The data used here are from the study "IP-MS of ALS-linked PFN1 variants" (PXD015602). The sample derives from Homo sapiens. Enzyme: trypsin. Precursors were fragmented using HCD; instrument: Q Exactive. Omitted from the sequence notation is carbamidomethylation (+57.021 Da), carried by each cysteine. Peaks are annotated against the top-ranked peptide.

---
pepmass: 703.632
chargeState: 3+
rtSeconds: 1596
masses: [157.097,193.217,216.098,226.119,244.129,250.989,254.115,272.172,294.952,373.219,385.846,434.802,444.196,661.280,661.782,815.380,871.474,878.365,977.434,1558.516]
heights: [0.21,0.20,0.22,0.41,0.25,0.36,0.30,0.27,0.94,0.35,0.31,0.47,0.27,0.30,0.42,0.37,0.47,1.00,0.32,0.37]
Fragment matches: 216.098 [b2], 272.172 [y2], 373.219 [y3], 661.280 [y12^2], 661.782 [y12^2 isotope], 878.365 [y8], 977.434 [y9]
Peptide matches:
#1 SQEATEAAPSCVGDM[+15.9949]ADTPR, 0.90
Chemical formula: C82H133N25O36S2
Calculated mass: 2107.8786 Da
Backbone bonds with an ion: 6 of 19
Protein match: Septin-9 (SEPTIN9, Q9UHD8)
Taxon: Homo sapiens
Observed mass: 2107.874 Da
Order not shown by the fragments: S1-Q2, E3-A8, P9-C11, G13-D17, P19-R20